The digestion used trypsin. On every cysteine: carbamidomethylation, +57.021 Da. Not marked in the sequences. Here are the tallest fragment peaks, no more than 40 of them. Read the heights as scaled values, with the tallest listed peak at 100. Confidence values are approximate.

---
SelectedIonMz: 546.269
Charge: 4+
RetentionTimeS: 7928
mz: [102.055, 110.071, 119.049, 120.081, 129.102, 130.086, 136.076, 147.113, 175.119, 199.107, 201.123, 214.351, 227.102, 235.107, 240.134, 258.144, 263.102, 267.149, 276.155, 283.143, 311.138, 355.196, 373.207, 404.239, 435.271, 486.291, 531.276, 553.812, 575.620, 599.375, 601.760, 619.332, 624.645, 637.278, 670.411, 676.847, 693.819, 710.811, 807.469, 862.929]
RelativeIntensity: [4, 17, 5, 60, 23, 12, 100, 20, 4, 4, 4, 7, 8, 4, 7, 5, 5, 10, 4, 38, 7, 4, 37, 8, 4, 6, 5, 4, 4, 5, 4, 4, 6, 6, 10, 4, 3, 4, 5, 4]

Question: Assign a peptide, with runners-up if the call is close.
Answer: YFFDEKDMGIEHALLPEK - secure, 99%

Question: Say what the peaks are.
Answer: 102.055 [Imm-E], 110.071 [Imm-H], 120.081 [Imm-F], 129.102 [y1-18], 130.086 [y1-17], 136.076 [Imm-Y], 147.113 [y1], 199.107 [internal PE-28], 227.102 [internal PE], 235.107 [internal FD-28], 258.144 [y2-18], 263.102 [internal FD], 276.155 [y2], 283.143 [a2], 311.138 [b2], 355.196 [y3-18], 373.207 [y3], 404.239 [y7(2+)], 435.271 [internal HALL], 486.291 [y4], 553.812 [y10(2+)], 575.620 [y15(3+)], 599.375 [y5], 619.332 [y11(2+)], 624.645 [y16(3+)], 670.411 [y6], 676.847 [y12(2+)], 807.469 [y7], 862.929 [y15(2+)]

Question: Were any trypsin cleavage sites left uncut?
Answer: 1, on the C-terminal side of K6.

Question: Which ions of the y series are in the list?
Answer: y1, y2, y3, y4, y5, y6, y7, y10, y11, y12, y15 and y16.

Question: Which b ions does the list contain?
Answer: b2.